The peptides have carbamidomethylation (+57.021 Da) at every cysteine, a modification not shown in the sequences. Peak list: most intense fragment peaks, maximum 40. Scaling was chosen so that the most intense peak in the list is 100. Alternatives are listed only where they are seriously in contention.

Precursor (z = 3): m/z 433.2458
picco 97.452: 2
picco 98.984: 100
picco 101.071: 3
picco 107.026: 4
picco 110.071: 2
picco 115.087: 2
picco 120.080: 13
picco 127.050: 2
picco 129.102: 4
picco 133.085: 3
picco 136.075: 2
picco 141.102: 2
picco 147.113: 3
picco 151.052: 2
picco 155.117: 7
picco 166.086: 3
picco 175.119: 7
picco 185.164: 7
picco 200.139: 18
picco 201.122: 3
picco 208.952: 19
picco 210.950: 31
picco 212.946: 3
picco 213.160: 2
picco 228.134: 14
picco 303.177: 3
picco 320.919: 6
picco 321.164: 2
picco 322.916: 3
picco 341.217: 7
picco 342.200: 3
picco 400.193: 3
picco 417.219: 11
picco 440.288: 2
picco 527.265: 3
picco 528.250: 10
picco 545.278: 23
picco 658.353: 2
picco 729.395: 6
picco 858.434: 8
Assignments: {"175.119": "y_1 +R", "303.177": "y_2 +Q", "417.219": "y_3 +N", "545.278": "y_4 +Q", "658.353": "y_5 +L", "729.395": "y_6 +A", "858.434": "y_7 +E", "228.134": "b_2 +NI", "341.217": "b_3 +I", "440.288": "b_4 +V", "400.193": "y_3-NH3", "527.265": "y_4-H2O", "528.250": "y_4-NH3", "200.139": "a_2", "342.200": "internal IVE", "101.071": "imm. Q"}
Proposed peptide: NIIVEALQNQR
Probability: 99%
Elemental formula: C55H96N18O18; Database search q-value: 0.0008; Cleavage: one end was not made by the enzyme

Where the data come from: Cleaved with trypsin. The mass spectrometer used for acquisition was Q Exactive Plus.